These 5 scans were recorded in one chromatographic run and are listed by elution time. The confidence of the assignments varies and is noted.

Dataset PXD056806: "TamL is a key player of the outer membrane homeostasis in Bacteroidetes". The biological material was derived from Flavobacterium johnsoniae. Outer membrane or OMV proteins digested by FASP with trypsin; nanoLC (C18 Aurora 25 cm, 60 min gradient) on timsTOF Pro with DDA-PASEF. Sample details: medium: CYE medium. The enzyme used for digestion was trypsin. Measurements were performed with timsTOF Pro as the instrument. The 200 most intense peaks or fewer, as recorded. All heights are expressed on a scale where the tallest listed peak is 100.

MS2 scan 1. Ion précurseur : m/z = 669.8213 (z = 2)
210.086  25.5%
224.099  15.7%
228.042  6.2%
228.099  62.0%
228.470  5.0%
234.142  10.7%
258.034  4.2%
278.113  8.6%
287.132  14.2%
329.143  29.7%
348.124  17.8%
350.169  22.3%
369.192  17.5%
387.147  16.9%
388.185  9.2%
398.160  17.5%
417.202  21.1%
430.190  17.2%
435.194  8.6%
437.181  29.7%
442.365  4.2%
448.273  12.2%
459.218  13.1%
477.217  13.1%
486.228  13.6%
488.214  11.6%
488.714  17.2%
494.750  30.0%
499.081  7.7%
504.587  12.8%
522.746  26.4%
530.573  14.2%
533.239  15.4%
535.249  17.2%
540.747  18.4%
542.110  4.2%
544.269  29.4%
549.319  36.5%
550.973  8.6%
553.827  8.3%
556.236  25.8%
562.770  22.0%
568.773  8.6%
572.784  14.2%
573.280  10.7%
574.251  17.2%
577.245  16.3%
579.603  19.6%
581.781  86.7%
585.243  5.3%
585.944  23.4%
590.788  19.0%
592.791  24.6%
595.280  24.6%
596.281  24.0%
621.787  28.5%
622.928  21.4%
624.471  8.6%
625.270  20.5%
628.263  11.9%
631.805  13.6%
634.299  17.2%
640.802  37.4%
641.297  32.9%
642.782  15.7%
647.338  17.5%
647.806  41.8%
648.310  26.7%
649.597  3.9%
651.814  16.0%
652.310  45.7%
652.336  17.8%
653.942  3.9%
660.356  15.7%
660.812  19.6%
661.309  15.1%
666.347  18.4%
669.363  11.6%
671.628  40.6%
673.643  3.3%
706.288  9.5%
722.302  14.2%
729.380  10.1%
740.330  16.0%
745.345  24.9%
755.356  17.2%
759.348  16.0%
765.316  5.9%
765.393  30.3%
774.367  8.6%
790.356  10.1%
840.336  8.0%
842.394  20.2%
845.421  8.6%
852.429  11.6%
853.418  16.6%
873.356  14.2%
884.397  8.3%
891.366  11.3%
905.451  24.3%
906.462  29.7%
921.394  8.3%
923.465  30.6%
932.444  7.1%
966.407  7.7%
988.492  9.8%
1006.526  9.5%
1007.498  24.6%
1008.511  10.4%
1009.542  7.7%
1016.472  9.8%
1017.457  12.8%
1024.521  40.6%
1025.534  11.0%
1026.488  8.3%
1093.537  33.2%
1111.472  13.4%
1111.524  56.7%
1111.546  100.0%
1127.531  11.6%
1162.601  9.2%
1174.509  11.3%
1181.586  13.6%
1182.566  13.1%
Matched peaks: y2 = 234.142, y4 = 448.273, y5 = 549.319, y7 = 765.393, y8 = 852.429, y9 = 923.465, y10 = 1024.521, y11 = 1111.546, y12²⁺ = 590.788, b3 = 228.099, b7 = 574.251, b10 = 891.366, y9-H2O = 905.451, y10-NH3 = 1007.498, y11-H2O = 1093.537, y12-H2O²⁺ = 581.781, b3-H2O = 210.086, b5-H2O = 398.160, b7-H2O = 556.236, b10-H2O = 873.356, b13-H2O = 1174.509, precursor-H2O²⁺ = 660.812, int AS(-h2o)ST = 329.143, precursor-H2O²⁺ 13C = 661.309
Call: SAS(-h2o)STASTDTTLSK
Est. probability: 65%
Could also be: S(-h2o)ASSTASTDTTLSK (20%); other (15%)
Neutral mass: 1337.628 Da

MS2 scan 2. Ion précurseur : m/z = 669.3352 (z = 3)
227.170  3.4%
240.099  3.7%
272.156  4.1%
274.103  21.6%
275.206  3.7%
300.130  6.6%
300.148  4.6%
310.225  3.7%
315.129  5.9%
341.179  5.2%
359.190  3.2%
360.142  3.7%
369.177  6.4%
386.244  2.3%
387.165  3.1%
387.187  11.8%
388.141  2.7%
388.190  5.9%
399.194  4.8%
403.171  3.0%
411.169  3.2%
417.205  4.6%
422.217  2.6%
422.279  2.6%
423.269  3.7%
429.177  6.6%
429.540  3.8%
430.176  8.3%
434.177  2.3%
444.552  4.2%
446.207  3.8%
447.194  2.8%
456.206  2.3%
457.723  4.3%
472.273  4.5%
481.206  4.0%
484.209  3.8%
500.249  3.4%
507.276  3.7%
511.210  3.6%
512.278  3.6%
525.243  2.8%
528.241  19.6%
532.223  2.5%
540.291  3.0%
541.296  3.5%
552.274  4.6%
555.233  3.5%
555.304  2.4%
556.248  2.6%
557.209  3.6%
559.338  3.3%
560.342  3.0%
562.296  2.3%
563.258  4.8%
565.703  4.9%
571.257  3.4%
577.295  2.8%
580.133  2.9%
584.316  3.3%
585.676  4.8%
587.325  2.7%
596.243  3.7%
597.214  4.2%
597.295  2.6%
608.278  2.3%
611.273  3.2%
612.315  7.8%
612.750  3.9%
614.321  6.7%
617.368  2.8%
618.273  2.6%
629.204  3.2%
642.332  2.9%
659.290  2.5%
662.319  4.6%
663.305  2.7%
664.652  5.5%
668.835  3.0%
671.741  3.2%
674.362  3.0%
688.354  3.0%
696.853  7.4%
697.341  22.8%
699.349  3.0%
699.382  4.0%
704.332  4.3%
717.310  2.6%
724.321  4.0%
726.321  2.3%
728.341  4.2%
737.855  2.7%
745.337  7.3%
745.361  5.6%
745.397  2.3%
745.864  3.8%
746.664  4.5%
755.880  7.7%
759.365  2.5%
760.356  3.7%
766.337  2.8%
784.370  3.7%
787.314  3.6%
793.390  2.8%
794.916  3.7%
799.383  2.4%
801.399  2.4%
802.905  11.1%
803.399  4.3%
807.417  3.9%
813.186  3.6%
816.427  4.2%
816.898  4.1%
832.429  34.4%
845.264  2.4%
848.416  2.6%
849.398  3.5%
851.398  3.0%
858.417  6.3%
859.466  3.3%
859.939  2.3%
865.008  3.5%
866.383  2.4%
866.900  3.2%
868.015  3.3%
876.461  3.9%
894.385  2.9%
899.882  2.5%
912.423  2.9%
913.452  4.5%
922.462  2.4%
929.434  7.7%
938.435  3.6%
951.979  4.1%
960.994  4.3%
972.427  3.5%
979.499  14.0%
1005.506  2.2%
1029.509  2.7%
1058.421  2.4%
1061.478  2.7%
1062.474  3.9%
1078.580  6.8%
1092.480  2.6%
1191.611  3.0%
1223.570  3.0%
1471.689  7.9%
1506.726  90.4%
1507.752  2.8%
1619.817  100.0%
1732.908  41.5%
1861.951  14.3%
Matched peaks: y2 = 275.206, y3 = 422.279, y4 = 559.338, y5 = 674.362, y6 = 745.397, y7 = 832.429, y8 = 979.499, y9 = 1078.580, y12²⁺ = 696.853, y13 = 1506.726, y14 = 1619.817, y15 = 1732.908, y16 = 1861.951, b3 = 274.103, b4 = 387.187, b6 = 614.321, b8 = 799.383, y13-NH3²⁺ = 745.361, y14-H2O²⁺ = 801.399, y16-H2O²⁺ = 922.462, b4-H2O = 369.177, b6-NH3 = 597.295, b15-NH3²⁺ = 784.370, a4 = 359.190, int NGQ = 300.130, int GQE = 315.129, b4 13C = 388.190, y13-NH3²⁺ 13C = 745.864
Call: SGELINGQEVFSADHFKK
Est. probability: 99%
Modifications: none
Precursor error: -3.4 ppm
Neutral mass: 2004.984 Da
Order not shown by the fragments: S1-G2, G7-Q8

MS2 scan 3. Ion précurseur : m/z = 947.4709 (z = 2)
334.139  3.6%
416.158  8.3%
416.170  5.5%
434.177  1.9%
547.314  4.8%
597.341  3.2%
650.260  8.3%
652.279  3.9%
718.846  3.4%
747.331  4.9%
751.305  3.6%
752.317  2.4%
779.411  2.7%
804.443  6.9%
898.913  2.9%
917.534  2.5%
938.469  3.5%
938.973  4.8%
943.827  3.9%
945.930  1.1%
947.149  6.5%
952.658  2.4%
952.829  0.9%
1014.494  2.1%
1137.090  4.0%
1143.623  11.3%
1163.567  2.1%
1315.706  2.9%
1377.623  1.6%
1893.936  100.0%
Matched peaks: y8 = 804.443, y9 = 917.534, y11 = 1143.623, y13 = 1315.706, b4 = 416.158, b6 = 650.260, b7 = 751.305
Call: PGC(cam)TYATPEIASVGLTEK
Est. probability: 90%
Modifications: carbamidomethylation on C3
Precursor error: +4.4 ppm
Neutral mass: 1892.927 Da
Order not shown by the fragments: P1-T4, P8-E9, A11-K18

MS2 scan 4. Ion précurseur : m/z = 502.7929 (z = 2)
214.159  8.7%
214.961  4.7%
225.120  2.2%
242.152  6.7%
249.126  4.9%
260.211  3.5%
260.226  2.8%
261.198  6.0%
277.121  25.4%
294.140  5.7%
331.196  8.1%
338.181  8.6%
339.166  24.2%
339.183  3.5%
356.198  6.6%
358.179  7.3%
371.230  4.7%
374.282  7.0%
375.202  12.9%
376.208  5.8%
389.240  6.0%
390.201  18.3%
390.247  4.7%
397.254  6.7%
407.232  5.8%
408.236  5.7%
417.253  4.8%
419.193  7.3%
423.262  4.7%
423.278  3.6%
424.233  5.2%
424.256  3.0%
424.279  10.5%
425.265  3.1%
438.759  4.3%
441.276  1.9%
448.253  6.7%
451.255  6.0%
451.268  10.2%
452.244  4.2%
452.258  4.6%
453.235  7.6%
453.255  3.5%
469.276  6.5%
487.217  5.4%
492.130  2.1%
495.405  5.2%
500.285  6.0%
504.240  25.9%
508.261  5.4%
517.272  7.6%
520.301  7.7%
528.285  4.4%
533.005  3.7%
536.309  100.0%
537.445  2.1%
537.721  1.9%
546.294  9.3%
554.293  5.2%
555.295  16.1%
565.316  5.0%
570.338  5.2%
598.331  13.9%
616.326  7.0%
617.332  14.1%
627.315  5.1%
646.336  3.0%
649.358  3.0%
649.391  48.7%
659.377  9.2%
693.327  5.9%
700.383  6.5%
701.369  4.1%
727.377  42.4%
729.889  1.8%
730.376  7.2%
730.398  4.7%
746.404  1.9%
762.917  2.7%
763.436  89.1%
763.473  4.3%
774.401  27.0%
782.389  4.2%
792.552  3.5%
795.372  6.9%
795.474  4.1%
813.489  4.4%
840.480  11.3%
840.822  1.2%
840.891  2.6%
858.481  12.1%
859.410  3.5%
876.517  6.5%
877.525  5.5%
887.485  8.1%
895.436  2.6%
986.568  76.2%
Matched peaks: y3 = 389.240, y4 = 536.309, y5 = 649.391, y6 = 763.436, y7 = 876.517, y7²⁺ = 438.759, b2 = 242.152, b3 = 356.198, b4 = 469.276, b7 = 858.481, y3-H2O = 371.230, y6-NH3 = 746.404, b2-NH3 = 225.120, b3-H2O = 338.181, b3-NH3 = 339.166, b4-H2O = 451.268, b4-NH3 = 452.244, b5-H2O = 598.331, b6-H2O = 727.377, a2 = 214.159, int NIF = 375.202, int IFE = 390.201, b3-H2O 13C = 339.183, int NIF 13C = 376.208, y7 13C = 877.525
Call: QINIFEIK
Est. probability: 99%
Modifications: none
Precursor error: +1.0 ppm
Neutral mass: 1003.571 Da
Order not shown by the fragments: E6-I7

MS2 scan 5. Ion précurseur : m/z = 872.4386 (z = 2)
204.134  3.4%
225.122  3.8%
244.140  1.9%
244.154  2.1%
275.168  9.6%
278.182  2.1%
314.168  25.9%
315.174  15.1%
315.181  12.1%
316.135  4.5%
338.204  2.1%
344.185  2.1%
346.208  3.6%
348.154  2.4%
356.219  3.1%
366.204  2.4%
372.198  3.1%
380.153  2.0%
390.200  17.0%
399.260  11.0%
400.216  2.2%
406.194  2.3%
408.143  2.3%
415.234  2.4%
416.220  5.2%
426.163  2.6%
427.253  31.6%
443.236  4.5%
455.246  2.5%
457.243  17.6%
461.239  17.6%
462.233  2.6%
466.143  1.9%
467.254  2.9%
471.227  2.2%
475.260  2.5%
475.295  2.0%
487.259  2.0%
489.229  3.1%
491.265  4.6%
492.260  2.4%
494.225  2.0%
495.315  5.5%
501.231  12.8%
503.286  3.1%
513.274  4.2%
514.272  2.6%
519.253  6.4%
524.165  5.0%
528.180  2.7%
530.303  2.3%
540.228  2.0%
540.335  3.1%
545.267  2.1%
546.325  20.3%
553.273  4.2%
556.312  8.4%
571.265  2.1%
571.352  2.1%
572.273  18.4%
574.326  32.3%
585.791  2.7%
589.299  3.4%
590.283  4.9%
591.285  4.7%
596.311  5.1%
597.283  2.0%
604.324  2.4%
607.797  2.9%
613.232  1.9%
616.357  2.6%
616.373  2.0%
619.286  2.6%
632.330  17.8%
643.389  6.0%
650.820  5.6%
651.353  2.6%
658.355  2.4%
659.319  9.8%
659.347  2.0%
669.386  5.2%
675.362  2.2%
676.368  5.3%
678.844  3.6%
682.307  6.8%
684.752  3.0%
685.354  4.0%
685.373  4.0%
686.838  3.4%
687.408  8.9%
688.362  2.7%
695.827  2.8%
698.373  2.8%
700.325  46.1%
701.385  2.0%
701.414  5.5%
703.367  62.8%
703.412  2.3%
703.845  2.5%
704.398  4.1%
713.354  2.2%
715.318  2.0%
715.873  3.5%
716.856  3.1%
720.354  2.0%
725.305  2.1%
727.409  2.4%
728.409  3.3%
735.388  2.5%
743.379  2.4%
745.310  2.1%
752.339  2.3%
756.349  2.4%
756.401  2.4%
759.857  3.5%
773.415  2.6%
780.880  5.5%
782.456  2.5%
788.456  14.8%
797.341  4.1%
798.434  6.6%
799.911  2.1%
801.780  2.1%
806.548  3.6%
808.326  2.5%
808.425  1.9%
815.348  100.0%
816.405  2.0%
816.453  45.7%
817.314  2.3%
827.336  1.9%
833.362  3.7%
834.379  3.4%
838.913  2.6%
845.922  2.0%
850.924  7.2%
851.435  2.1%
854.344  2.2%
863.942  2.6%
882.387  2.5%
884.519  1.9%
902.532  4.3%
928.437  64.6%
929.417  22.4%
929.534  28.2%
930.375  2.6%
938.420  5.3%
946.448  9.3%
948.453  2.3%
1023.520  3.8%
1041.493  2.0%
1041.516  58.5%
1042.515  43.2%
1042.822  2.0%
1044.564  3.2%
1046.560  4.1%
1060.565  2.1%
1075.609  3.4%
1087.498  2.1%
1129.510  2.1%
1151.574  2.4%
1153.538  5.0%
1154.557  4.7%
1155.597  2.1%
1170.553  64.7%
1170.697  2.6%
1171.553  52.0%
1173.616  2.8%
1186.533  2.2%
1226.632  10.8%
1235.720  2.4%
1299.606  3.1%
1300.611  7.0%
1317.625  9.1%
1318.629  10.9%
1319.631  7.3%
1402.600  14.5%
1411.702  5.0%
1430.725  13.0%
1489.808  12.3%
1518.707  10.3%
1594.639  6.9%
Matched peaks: y2 = 204.134, y3 = 275.168, y4 = 346.208, y5 = 457.243, y7 = 700.325, y8 = 815.348, y9 = 928.437, y10 = 1041.516, y11 = 1170.553, y11²⁺ = 585.791, y12 = 1317.625, y12²⁺ = 659.319, y13 = 1430.725, y13²⁺ = 715.873, b3 = 314.168, b4 = 427.253, b5 = 574.326, b6 = 703.367, b7 = 816.453, b8 = 929.534, b9 = 1044.564, b10 = 1173.616, y6-H2O = 553.273, y7-H2O = 682.307, y8-H2O = 797.341, y10-H2O = 1023.520, y11-NH3 = 1153.538, y12-H2O = 1299.606, y12-NH3 = 1300.611, b5-H2O = 556.312, b6-H2O = 685.354, b7-H2O = 798.434, b10-H2O = 1155.597, a4 = 399.260, a5 = 546.325, a7 = 788.456, precursor-NH3²⁺ = 863.942, int LEL = 356.219, int ELF = 390.200, int ENE(-h2o)A = 426.163, int LELF = 503.286, y10 13C = 1042.515, y11 13C = 1171.553, y12 13C = 1318.629, y12 13C2 = 1319.631
Call: ALELFELIDENE(-h2o)AAGK
Est. probability: 60%
Could also be: ALELFELIDE(-h2o)NEAAGK (30%)
Neutral mass: 1742.863 Da